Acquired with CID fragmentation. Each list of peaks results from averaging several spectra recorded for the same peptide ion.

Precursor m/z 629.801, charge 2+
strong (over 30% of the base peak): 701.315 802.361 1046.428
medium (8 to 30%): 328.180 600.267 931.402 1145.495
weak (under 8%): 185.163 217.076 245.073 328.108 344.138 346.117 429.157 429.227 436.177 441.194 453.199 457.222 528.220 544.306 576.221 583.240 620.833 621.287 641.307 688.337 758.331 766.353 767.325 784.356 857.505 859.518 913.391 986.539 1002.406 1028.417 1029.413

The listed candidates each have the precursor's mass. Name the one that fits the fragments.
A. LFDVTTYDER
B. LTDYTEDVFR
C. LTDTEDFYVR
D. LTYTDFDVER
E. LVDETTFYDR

Option E.

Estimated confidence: 99%
Fragment assignments: 1046.43 = y8, 802.36 = y6, 701.32 = y5, 931.40 = y7, 600.27 = y4, 1145.50 = y9, 328.18 = b3, 1029.41 = y8-H2O M+1, 1028.42 = y8-H2O, 453.20 = y3, 913.39 = y7-H2O, 457.22 = b4, 344.14 = VDE internal, 185.16 = a2, 429.23 = a4, 436.18 = y3-NH3, 346.12 = DET internal, 641.31 = b6-H2O, 784.36 = y6-H2O, 583.24 = y4-NH3, 217.08 = DE-CO internal, 328.11 = DET-H2O internal, 245.07 = DE internal